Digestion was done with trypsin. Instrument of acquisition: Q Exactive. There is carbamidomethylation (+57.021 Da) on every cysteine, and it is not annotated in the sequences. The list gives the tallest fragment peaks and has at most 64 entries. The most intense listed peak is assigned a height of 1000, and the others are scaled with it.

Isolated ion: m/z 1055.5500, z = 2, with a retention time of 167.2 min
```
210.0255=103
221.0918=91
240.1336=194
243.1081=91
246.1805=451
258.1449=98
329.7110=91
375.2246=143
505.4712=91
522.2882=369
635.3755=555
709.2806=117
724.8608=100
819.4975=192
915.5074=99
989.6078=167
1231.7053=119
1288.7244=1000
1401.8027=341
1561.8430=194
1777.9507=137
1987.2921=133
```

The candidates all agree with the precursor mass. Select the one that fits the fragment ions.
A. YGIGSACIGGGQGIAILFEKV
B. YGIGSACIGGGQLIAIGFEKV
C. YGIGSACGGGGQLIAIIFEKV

(A)
Matched fragment ions of the b and y series: 11 for A, 9 for B and 8 for C.

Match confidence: 99%
Assigned peaks:
- 221.0918: b2
- 240.1336: int. EK-H2O
- 243.1081: int. GGQ
- 246.1805: y2
- 258.1449: int. EK
- 375.2246: y3
- 522.2882: y4
- 635.3755: y5
- 819.4975: y7
- 989.6078: y9
- 1231.7053: y12
- 1288.7244: y13
- 1401.8027: y14
- 1561.8430: y15